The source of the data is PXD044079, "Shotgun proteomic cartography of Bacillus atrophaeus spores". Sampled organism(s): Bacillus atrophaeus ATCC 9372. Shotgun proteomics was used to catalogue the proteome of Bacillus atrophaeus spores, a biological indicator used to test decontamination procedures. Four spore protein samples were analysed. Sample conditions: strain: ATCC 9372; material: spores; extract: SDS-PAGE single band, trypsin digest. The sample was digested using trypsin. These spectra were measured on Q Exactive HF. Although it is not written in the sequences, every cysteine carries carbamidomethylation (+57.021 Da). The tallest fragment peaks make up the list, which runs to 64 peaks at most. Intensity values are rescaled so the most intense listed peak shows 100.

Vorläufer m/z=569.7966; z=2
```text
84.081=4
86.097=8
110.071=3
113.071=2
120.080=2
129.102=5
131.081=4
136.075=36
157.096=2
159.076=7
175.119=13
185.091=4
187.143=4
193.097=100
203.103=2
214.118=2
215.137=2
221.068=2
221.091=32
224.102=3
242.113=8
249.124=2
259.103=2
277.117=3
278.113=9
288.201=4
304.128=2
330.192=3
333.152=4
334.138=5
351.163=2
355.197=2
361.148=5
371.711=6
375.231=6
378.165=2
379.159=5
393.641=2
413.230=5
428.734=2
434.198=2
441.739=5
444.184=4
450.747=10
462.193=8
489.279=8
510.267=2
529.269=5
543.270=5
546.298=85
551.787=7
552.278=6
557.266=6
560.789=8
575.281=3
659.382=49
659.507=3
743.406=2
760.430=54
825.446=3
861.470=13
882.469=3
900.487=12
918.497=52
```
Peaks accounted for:
mz,ion
175.119,y1 +R
288.201,y2 +L
375.231,y3 +S
489.279,y4 +N
546.298,y5 +G
659.382,y6 +L
330.192,y6++
760.430,y7 +T
861.470,y8 +T
918.497,y9 +G
221.091,b2 +GY
278.113,b3 +G
379.159,b4 +T
529.269,y5-NH3
743.406,y7-NH3
371.711,y7-H2O++
900.487,y9-H2O
450.747,y9-H2O++
361.148,b4-H2O
462.193,b5-H2O
575.281,b6-H2O
193.097,a2
351.163,a4
560.789,parent-H2O++
131.081,int(GT-CO)
159.076,int(GT)
185.091,int(TT-H2O)
187.143,int(TL-CO)
203.103,int(TT)
215.137,int(TL)
259.103,int(GNS)
86.097,immonium L/I
136.075,immonium Y
Peptide: GYGTTLGNSLR
Est. probability: 0.99
Runners-up: none
Modified residues: none
Chemical formula: C48H79N15O17
Mass error: +0.7 ppm
Bonds covered: 9 of 10
Observed mass: 1137.579 Da